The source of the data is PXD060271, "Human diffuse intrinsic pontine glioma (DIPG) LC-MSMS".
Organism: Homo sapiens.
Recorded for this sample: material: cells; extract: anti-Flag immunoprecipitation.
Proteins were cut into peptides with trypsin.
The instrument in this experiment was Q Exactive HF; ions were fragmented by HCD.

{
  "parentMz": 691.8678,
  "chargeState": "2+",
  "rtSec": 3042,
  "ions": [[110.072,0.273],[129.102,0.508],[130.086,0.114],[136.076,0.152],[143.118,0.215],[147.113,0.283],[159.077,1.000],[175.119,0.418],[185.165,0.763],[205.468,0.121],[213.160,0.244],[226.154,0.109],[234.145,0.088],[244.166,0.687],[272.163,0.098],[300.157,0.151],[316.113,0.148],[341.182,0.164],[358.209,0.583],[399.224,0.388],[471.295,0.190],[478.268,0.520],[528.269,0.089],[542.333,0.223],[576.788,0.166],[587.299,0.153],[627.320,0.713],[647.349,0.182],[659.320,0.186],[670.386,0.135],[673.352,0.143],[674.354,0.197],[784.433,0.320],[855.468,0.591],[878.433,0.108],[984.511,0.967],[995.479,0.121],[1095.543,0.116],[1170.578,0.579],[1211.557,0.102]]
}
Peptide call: VLE(+57.02)EANQAINPK (favoured); alternatively (+57.02)-VLEEANQAINPK (outside chance)
These differ only in where the modification sits.
Peak assignments under the best match: 129.102 [y_1-H2O] | 130.086 [y_1-NH3] | 147.113 [y_1] | 185.165 [a_2] | 213.160 [b_2] | 226.154 [y_2-H2O] | 244.166 [y_2] | 272.163 [internal LE(+57.02)-CO] | 300.157 [internal LE(+57.02)] | 316.113 [internal E(+57.02)E] | 341.182 [y_3-NH3] | 358.209 [y_3] | 399.224 [b_3] | 471.295 [y_4] | 528.269 [b_4] | 542.333 [y_5] | 576.788 [y_10-H2O++] | 670.386 [y_6] | 784.433 [y_7] | 855.468 [y_8] | 984.511 [y_9] | 1170.578 [y_10]